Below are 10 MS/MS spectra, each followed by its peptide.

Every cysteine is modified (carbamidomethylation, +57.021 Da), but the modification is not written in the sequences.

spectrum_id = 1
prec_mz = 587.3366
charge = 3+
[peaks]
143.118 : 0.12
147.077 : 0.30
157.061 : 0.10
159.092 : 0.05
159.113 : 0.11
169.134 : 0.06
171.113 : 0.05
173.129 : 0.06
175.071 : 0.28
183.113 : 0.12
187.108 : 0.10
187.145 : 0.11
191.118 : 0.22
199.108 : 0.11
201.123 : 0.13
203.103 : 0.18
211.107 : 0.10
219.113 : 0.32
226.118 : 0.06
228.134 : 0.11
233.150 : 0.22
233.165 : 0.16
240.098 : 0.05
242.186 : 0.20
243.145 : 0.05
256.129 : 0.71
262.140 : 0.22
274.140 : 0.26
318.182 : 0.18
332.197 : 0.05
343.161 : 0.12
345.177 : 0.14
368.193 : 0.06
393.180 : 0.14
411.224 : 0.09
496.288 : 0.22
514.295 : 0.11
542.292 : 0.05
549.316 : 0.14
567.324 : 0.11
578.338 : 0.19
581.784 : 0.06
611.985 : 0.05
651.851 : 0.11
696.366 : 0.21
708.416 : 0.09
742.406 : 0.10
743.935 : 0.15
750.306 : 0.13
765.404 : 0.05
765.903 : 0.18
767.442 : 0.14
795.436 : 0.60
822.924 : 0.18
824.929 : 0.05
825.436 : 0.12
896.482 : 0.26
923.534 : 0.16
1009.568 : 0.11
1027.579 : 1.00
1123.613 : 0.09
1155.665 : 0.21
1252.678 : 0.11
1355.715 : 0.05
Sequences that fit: {"SSVAFIKPGVNKAEVTI": "90%"}
Modified residues: none
Matched intensity: 44%
Peaks accounted for: 1027.579 y10; 256.129 b3-H2O; 147.077 a2; 175.071 b2; 274.140 b3; 233.150 y2; 496.288 internal-PGVNK; 1155.665 y11; 578.338 y11 2+; 318.182 internal-VAF; 743.935 y14 2+; 345.177 b4; 514.295 y10 2+; 1009.568 y10-H2O; 567.324 internal-PGVNKA; 157.061 b2-H2O; 708.416 y13 2+; 368.193 internal-PGVN; 332.197 internal-AFI; 542.292 b11-NH3 2+

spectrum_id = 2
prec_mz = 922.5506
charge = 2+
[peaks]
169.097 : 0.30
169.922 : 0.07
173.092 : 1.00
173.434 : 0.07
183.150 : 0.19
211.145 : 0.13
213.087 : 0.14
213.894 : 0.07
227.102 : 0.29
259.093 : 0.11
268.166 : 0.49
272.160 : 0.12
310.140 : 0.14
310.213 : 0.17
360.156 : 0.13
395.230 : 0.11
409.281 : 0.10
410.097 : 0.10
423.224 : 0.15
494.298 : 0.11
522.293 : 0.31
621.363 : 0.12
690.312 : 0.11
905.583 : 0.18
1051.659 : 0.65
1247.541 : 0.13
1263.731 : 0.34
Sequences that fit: {"PAVIKSLTIQPDPIVVPG": "90%"}
Modified residues: none
Matched intensity: 78%
Peaks accounted for: 173.092 y2; 1051.659 b10; 268.166 b3; 1263.731 b12; 522.293 internal-PDPIV; 169.097 b2; 183.150 internal-PI-CO; 905.583 b9-H2O; 310.213 internal-PIV; 423.224 internal-PDPI; 213.087 internal-PD; 310.140 internal-PDP; 211.145 internal-PI; 272.160 y3; 621.363 internal-PDPIVV; 409.281 internal-PIVV

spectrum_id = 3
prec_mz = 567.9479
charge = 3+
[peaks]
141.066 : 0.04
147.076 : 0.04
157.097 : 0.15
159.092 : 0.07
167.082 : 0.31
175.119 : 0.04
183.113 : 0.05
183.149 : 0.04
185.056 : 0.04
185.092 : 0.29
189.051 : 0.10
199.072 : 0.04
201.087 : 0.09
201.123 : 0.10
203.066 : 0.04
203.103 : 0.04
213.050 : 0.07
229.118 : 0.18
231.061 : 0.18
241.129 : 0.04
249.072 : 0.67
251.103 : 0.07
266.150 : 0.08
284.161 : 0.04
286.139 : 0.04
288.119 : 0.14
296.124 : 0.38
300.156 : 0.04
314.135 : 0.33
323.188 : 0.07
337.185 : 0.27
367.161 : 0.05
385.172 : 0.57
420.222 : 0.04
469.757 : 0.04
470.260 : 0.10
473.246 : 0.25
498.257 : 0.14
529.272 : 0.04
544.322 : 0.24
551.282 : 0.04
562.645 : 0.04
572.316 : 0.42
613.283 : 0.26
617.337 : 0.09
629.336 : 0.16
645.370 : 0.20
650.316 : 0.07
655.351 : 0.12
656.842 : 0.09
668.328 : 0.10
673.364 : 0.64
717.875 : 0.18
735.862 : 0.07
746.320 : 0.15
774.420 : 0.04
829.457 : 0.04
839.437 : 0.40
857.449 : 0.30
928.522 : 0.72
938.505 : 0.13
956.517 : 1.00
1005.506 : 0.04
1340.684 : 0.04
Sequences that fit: {"TRSQVTPSVPSEALDD": "90%"}
Modified residues: none
Matched intensity: 83%
Peaks accounted for: 956.517 b9; 928.522 a9; 249.072 y2; 673.364 b6; 385.172 internal-PSEA; 572.316 b5; 839.437 b8-H2O; 296.124 internal-PSE-H2O; 314.135 internal-PSE; 167.082 internal-PS-H2O; 857.449 b8; 185.092 internal-PS; 337.185 b6 2+; 613.283 internal-PSEALD; 473.246 b4; 544.322 a5; 645.370 a6; 229.118 internal-LD; 231.061 y2-H2O; 157.097 internal-PS-CO; 746.320 y7; 288.119 internal-SEA; 498.257 internal-PSEAL; 938.505 b9-H2O; 655.351 b6-H2O; 201.123 internal-VT; 201.087 internal-EA; 266.150 internal-PSV-H2O; 183.113 internal-VT-H2O; 1340.684 b13; 829.457 a8; 300.156 internal-ALD; 469.757 b9-H2O 2+; 284.161 internal-PSV; 286.139 internal-TPS; 241.129 b2-NH3; 420.222 b8-H2O 2+

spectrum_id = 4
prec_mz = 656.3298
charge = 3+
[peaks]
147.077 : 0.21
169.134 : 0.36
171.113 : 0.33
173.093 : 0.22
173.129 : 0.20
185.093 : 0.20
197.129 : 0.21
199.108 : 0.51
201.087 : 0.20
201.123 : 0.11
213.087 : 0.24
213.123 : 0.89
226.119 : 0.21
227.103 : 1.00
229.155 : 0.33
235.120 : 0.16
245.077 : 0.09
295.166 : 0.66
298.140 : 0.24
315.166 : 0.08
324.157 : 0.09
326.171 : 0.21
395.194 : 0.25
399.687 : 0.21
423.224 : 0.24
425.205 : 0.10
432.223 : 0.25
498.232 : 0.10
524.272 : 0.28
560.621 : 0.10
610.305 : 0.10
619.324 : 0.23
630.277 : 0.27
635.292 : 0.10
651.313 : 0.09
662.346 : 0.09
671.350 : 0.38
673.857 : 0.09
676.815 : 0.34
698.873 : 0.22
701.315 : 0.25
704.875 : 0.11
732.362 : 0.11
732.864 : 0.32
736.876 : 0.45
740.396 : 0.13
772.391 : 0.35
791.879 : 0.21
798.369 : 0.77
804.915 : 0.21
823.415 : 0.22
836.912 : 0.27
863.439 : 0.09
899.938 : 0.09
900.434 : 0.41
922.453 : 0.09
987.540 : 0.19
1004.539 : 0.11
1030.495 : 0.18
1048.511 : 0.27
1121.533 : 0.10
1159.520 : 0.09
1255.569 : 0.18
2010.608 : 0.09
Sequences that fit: {"VTNLRKM[Oxidation]GAPEAGMAEYL": "90%"}
Modified residues: oxidation on M7
Matched intensity: 20%
Peaks accounted for: 295.166 y2; 736.876 b14 2+; 671.350 b13 2+; 772.391 b15 2+; 836.912 b16 2+; 298.140 b3-NH3; 173.129 a2; 987.540 b9; 201.123 b2; 662.346 b13-H2O 2+; 315.166 b3

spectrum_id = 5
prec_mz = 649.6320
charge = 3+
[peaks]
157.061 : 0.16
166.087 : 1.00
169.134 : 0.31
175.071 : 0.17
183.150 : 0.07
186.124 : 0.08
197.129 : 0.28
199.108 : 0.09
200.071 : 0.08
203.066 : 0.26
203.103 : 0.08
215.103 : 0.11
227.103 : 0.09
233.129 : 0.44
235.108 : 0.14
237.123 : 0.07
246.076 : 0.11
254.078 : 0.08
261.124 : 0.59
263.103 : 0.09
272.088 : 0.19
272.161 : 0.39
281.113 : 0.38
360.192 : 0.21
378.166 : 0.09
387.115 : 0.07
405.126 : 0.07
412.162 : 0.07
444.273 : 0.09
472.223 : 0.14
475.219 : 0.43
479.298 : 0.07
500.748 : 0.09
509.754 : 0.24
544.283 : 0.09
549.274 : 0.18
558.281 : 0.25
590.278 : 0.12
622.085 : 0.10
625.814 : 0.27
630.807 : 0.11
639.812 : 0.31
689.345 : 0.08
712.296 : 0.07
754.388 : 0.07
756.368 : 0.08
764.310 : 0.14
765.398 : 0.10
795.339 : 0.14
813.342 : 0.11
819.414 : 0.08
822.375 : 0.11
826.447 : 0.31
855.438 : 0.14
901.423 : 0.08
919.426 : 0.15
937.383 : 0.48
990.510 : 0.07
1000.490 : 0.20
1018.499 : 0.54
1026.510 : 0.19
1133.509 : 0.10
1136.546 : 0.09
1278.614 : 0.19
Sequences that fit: {"VPKHEYTYPYVDSSDF": "99%"}
Modified residues: none
Matched intensity: 47%
Peaks accounted for: 166.087 y1; 1018.499 b8; 475.219 internal-PYVD; 281.113 y2; 639.812 b10 2+; 169.134 a2; 197.129 b2; 558.281 b9 2+; 509.754 b8 2+; 360.192 internal-PYV; 1000.490 b8-H2O; 1278.614 b10; 549.274 b9-H2O 2+; 855.438 b7; 630.807 b10-H2O 2+; 500.748 b8-H2O 2+; 263.103 y2-H2O; 444.273 b4-H2O; 378.166 internal-YVD; 689.345 b11 2+; 756.368 internal-PKHEYT; 990.510 a8; 754.388 b6; 405.126 internal-DSSD

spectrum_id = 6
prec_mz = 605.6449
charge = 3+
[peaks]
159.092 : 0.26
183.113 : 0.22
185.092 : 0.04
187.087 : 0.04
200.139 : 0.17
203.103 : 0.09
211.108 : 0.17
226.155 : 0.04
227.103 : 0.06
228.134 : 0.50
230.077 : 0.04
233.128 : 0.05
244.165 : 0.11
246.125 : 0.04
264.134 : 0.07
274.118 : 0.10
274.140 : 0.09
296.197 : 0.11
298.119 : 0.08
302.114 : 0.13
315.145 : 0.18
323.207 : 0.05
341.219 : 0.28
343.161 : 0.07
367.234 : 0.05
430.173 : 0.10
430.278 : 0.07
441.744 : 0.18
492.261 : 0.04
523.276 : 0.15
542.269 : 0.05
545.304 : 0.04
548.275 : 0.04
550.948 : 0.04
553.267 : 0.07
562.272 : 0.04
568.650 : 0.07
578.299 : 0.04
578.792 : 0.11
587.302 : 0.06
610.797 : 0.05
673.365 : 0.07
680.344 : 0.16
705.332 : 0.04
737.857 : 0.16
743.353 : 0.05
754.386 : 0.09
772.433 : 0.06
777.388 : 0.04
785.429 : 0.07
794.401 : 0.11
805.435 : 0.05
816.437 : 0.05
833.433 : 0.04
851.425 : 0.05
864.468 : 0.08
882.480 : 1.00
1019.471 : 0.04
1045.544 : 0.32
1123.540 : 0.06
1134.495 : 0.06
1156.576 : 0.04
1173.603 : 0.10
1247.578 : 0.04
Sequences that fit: {"LNLDWQYPGSRGSPPK": "99%"}
Modified residues: none
Matched intensity: 70%
Peaks accounted for: 882.480 y9; 228.134 b2; 1045.544 y10; 341.219 b3; 159.092 immonium W; 315.145 internal-WQ; 441.744 y9 2+; 211.108 b2-NH3; 200.139 a2; 737.857 b13 2+; 680.344 y12 2+; 523.276 y10 2+; 302.114 internal-DW; 244.165 y2; 578.792 y11-NH3 2+; 794.401 y14 2+; 430.173 internal-DWQ; 274.118 internal-DW-CO; 1173.603 y11; 864.468 y9-H2O; 343.161 internal-NLD; 785.429 y8; 587.302 y11 2+; 542.269 internal-PGSRGS; 851.425 y15 2+; 323.207 b3-H2O; 1156.576 y11-NH3; 578.299 y11-H2O 2+; 185.092 internal-SP; 226.155 y2-H2O

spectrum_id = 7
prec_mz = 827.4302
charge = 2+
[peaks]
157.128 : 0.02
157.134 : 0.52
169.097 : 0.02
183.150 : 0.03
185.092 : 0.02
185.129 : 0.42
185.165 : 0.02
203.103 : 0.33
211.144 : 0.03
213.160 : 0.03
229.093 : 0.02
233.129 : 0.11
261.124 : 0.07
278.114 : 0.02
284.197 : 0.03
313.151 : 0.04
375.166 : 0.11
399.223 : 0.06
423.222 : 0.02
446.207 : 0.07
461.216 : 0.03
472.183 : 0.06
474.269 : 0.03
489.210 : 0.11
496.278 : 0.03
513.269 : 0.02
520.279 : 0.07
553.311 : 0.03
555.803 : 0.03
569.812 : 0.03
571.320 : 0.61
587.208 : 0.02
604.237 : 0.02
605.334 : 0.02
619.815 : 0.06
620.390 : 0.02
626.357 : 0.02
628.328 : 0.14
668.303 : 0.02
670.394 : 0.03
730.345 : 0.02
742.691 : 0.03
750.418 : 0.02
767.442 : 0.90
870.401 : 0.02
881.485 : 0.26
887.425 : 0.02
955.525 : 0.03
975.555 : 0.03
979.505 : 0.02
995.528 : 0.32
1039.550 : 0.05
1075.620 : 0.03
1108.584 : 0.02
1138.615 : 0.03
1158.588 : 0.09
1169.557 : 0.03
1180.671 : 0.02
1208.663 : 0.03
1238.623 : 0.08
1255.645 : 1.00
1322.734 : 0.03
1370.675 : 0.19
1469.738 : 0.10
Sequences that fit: {"AIVDPYNNPVPRGLE": "90%"}
Modified residues: none
Matched intensity: 81%
Peaks accounted for: 1255.645 y11; 767.442 y7; 571.320 y5; 157.134 a2; 185.129 b2; 995.528 y9; 881.485 y8; 1370.675 y12; 628.328 y11 2+; 489.210 internal-PYNN; 375.166 internal-PYN; 233.129 internal-PY-CO; 1469.738 y13; 1158.588 y10; 1238.623 y11-NH3; 261.124 internal-PY; 619.815 y11-NH3 2+; 399.223 b4; 474.269 y4; 284.197 b3; 670.394 y6; 553.311 y5-H2O; 213.160 internal-IV; 496.278 b5; 750.418 y7-NH3; 278.114 internal-YN; 887.425 b8; 185.165 internal-IV-CO; 870.401 b8-NH3; 229.093 internal-NN; 620.390 internal-PVPRGL

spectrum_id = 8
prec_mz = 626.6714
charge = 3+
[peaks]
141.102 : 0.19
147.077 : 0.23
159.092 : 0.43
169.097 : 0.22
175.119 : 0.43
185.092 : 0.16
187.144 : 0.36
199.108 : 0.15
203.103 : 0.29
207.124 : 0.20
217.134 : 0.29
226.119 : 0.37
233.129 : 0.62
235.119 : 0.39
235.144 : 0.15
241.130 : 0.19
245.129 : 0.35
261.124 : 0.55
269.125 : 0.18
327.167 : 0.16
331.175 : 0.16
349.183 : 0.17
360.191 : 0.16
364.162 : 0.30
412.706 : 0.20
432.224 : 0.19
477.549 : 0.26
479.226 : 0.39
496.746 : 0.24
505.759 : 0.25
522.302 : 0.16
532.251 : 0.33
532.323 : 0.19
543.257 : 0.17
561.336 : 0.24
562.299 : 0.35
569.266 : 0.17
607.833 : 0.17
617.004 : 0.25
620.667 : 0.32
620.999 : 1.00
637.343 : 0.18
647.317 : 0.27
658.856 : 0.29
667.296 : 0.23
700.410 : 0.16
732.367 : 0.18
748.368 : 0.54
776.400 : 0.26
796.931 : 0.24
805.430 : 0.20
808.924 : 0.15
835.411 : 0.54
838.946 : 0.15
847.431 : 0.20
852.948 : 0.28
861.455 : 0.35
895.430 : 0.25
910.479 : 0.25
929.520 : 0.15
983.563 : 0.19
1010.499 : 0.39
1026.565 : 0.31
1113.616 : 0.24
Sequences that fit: {"REYLWSPSAARLVSSR": "99%"}
Modified residues: none
Matched intensity: 34%
Peaks accounted for: 620.999 p-NH3 3+; 835.411 b6; 175.119 y1; 159.092 immonium W; 861.455 y15 2+; 562.299 b4; 620.667 p-H2O 3+; 1026.565 y10-NH3; 658.856 y12 2+; 852.948 y15-NH3 2+; 561.336 y5; 796.931 y14 2+; 269.125 b2-NH3; 349.183 y3; 700.410 y6-NH3; 327.167 internal-PSAA; 331.175 y3-H2O; 522.302 y10 2+; 808.924 b14 2+; 929.520 y9-NH3

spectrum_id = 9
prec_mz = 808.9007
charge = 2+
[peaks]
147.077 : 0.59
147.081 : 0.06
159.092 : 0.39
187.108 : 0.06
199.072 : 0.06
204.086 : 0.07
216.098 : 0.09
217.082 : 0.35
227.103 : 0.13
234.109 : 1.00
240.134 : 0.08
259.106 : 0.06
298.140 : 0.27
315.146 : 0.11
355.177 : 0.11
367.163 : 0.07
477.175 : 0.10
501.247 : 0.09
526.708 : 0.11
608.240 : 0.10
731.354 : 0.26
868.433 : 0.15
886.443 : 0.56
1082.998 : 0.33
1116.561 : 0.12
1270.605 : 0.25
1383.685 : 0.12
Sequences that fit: {"VSWQEKQPEASISQ": "90%"}
Modified residues: none
Matched intensity: 82%
Peaks accounted for: 234.109 y2; 147.077 y1; 886.443 b7; 159.092 immonium W; 217.082 y2-NH3; 298.140 internal-PEA; 731.354 y7; 1270.605 b11; 868.433 b7-H2O; 227.103 internal-PE; 1383.685 b12; 1116.561 y10; 315.146 internal-WQ; 355.177 b3-H2O; 216.098 y2-H2O; 501.247 b4; 187.108 b2

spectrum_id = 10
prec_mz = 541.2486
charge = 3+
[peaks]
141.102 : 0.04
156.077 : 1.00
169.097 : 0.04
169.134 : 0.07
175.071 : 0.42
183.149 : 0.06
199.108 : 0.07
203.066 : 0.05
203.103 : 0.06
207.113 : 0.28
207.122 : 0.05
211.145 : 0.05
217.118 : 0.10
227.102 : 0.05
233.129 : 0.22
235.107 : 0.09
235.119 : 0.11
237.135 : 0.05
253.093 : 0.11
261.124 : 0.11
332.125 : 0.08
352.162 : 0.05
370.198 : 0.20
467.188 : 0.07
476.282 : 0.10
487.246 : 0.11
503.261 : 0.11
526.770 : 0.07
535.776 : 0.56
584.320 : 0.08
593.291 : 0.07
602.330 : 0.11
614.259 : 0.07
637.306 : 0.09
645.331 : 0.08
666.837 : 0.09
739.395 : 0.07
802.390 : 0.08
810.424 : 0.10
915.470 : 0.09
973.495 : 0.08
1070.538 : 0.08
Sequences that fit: {"DSFSDPYAHVSFLH": "99%"}
Modified residues: none
Matched intensity: 72%
Peaks accounted for: 156.077 y1; 535.776 y9 2+; 175.071 a2; 207.113 internal-SF-CO; 233.129 internal-PY-CO; 370.198 y6 2+; 503.261 y4; 261.124 internal-PY; 487.246 y8 2+; 602.330 y5; 810.424 y7; 235.107 internal-SF; 332.125 b3-H2O; 973.495 y8; 1070.538 y9; 584.320 y5-H2O; 739.395 y6; 593.291 y10 2+; 526.770 y9-H2O 2+; 237.135 internal-HV; 203.066 b2

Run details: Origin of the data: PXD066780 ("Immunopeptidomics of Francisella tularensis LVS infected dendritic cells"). Digestion enzyme: none used. Data were collected on Q Exactive.